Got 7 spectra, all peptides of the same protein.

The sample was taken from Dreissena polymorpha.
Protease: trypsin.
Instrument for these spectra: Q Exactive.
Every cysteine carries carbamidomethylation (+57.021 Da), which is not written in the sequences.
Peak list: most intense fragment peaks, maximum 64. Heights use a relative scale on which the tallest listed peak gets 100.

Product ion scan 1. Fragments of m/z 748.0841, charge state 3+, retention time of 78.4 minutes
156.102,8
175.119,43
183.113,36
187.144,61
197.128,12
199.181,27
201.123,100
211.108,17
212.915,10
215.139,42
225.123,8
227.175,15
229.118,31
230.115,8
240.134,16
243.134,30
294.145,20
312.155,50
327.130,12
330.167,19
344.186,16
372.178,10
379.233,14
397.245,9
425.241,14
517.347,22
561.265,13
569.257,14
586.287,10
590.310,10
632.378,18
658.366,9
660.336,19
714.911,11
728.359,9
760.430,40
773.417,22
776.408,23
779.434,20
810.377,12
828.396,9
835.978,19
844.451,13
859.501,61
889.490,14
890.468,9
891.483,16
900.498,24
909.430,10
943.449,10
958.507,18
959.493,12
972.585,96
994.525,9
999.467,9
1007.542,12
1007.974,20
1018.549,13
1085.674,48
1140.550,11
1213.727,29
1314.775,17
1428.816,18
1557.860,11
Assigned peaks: 175.119 y1 +R, 517.347 y4 +LTK, 632.378 y5 +D, 760.430 y6 +Q, 859.501 y7 +V, 972.585 y8 +I, 1085.674 y9 +I, 1213.727 y10 +Q, 1314.775 y11 +T, 1428.816 y12 +N, 714.911 y12²⁺, 1557.860 y13 +E, 779.434 y13²⁺, 835.978 y14²⁺ +L, 900.498 y15²⁺ +E, 229.118 b2 +EV, 330.167 b3 +T, 891.483 y15-H2O²⁺, 211.108 b2-H2O, 312.155 b3-H2O, 425.241 b4-H2O, 1140.550 b10-NH3, 201.123 a2, 187.144 int(TI-CO), 197.128 int(TI-H2O), 199.181 int(II-CO), 215.139 int(TI), 225.123 int(IE-H2O), 227.175 int(II), 230.115 int(TQ), 243.134 int(IE), 372.178 int(ELE)
Peptide call: EVTIELENTQIIVQDLTKR
P(correct): 99%
Could also be: none found

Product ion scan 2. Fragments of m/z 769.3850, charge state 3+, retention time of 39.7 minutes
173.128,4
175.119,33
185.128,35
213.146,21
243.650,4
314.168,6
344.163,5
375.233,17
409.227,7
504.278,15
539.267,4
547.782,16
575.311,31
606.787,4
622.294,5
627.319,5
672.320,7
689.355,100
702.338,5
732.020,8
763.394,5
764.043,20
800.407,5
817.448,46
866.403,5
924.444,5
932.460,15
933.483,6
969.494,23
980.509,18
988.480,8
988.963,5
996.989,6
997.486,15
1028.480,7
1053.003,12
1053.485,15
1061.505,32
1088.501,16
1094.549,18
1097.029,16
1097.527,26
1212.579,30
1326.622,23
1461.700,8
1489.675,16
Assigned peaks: 175.119 y1 +R, 375.233 y3 +SL, 504.278 y4 +E, 575.311 y5 +A, 689.355 y6 +N, 817.448 y7 +K, 409.227 y7²⁺, 980.509 y8 +Y, 1094.549 y9 +N, 547.782 y9²⁺, 932.460 y15²⁺, 996.989 y16²⁺ +E, 1061.505 y17²⁺ +E, 1097.029 y18²⁺ +A, 185.128 b2 +LA, 314.168 b3 +E, 969.494 b8, 1212.579 b10 +QD, 606.787 b10²⁺, 1326.622 b11 +N, 1489.675 b12 +Y, 866.403 b14²⁺ +KN, 672.320 y6-NH3, 800.407 y7-NH3, 539.267 y9-NH3²⁺, 988.480 y16-NH3²⁺, 1053.003 y17-NH3²⁺, 1088.501 y18-NH3²⁺, 1097.527 y18²⁺+i
Peptide call: LAEELRQEQDNYKNAESLR
P(correct): 99%
Could also be: none found

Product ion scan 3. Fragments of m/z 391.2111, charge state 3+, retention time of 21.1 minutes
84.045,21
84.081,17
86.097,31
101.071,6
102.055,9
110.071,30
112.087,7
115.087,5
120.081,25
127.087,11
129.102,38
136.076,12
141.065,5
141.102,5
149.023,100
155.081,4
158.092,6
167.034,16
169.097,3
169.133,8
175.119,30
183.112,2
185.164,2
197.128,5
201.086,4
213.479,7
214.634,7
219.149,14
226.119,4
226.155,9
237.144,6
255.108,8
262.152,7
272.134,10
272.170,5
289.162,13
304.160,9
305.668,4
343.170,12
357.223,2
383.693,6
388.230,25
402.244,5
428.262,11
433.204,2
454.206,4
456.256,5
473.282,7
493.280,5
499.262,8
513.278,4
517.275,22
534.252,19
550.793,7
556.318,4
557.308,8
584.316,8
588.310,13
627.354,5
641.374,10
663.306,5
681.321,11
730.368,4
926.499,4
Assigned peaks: 175.119 y1 +R, 289.162 y2 +N, 388.230 y3 +V, 517.275 y4 +E, 588.310 y5 +A, 493.280 y8²⁺ +RLQ, 550.793 y9²⁺ +D, 343.170 b3 +ADR, 456.256 b4 +L, 584.316 b5 +Q, 158.092 y1-NH3, 272.134 y2-NH3, 499.262 y4-H2O, 383.693 b7-H2O²⁺, 428.262 a4, 556.318 a5, 513.278 int(DRLQ), 84.045 imm. E-H2O, 86.097 imm. L/I, 101.071 imm. Q, 102.055 imm. E, 112.087 imm. R-NH3
Peptide call: ADRLQAEVNR
P(correct): 99%
Could also be: none found

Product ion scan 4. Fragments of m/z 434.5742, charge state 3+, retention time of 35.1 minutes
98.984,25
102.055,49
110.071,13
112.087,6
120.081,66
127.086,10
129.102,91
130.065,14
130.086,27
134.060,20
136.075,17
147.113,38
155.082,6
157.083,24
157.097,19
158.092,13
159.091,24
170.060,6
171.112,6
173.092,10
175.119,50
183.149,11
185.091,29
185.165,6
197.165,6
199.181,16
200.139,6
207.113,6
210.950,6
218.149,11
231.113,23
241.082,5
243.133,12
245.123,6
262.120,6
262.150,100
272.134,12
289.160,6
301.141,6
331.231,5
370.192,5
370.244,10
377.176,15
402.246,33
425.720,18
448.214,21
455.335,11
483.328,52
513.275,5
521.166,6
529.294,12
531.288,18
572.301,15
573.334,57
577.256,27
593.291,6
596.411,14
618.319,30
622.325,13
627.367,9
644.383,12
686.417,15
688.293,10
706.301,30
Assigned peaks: 175.119 y1 +R, 262.150 y2 +S, 377.176 y3 +D, 448.214 y4 +A, 577.256 y5 +E, 706.301 y6 +E, 200.139 b2 +KA, 370.244 b4 +VA, 483.328 b5 +L, 596.411 b6 +I, 158.092 y1-NH3, 245.123 y2-NH3, 688.293 y6-H2O, 455.335 a5, 102.055 imm. E, 112.087 imm. R-NH3
Peptide call: KAVALIEEADSR
P(correct): 99%
Could also be: none found

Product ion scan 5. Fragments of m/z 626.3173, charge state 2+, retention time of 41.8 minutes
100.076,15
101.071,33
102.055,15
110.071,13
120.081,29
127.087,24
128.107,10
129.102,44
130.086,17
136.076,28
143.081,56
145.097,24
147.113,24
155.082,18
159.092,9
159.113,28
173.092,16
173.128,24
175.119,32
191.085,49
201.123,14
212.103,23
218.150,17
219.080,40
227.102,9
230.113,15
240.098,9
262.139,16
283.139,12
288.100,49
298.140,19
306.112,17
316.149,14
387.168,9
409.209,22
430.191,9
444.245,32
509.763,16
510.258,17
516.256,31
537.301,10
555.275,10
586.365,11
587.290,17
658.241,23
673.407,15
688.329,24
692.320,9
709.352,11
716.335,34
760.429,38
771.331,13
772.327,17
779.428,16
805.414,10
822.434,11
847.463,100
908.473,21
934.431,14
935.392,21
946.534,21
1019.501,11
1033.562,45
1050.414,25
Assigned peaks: 175.119 y1 +R, 586.365 y5, 673.407 y6 +S, 760.429 y7 +S, 847.463 y8 +S, 946.534 y9 +V, 1033.562 y10 +S, 219.080 b2 +SM, 306.112 b3 +S, 288.100 b3-H2O, 387.168 b4-H2O, 191.085 a2
Peptide call: SMSVSSSVNVVR
P(correct): 90%
Could also be: none found

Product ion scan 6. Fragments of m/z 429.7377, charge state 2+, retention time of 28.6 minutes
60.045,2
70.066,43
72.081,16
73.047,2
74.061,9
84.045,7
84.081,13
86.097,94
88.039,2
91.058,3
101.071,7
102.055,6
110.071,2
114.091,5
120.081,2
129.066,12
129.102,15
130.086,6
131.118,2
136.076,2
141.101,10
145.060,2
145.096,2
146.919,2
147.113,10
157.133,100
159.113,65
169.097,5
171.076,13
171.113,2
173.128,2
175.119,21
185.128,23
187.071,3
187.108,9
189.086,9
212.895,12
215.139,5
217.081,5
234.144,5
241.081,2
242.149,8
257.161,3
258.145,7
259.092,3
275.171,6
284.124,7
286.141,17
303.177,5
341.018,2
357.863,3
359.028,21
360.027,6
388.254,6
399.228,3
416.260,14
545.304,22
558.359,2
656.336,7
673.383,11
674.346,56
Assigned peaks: 175.119 y1 +R, 303.177 y2 +Q, 416.260 y3 +L, 545.304 y4 +E, 674.346 y5 +E, 185.128 b2 +AI, 656.336 y5-H2O, 157.133 a2, 241.081 int(EE-H2O), 242.149 int(LQ), 259.092 int(EE), 84.045 imm. E-H2O, 86.097 imm. L/I, 101.071 imm. Q, 102.055 imm. E
Peptide call: AIEELQR
P(correct): 95%
Could also be: none found

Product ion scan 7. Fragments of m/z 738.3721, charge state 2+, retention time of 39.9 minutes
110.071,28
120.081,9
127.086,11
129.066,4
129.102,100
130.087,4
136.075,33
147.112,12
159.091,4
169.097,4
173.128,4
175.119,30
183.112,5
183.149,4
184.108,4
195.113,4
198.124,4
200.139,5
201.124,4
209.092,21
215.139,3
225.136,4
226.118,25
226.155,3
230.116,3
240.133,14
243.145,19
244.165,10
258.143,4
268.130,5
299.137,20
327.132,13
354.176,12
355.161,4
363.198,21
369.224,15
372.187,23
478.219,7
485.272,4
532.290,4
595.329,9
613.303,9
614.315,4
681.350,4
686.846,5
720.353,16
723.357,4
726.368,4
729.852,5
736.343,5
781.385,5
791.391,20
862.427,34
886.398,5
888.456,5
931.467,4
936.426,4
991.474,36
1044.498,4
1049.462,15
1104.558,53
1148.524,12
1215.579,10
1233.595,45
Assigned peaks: 175.119 y1 +R, 363.198 y3 +TS, 720.353 y6 +LED, 791.391 y7 +A, 862.427 y8 +A, 991.474 y9 +E, 1104.558 y10 +L, 1233.595 y11 +E, 681.350 y12²⁺ +K, 243.145 b2 +NK, 372.187 b3 +E, 485.272 b4 +L, 614.315 b5 +E, 1215.579 y11-H2O, 225.136 b2-H2O, 226.118 b2-NH3, 354.176 b3-H2O, 355.161 b3-NH3, 729.852 parent-NH3²⁺, 240.133 int(KE-H2O), 258.143 int(KE)
Peptide call: NKELEAALEDTSR
P(correct): 99%
Could also be: none found

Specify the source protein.
Paramyosin (DPMN_112278, A0A9D4QQI0).

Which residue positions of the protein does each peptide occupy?
EVTIELENTQIIVQDLTKR (349-367), AIEELQR (515-521), NKELEAALEDTSR (573-585), ADRLQAEVNR (678-687), LAEELRQEQDNYKNAESLR (688-706), KAVALIEEADSR (821-832), SMSVSSSVNVVR (848-859).

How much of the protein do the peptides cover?
Coverage: 92 of 868 residues, 11%.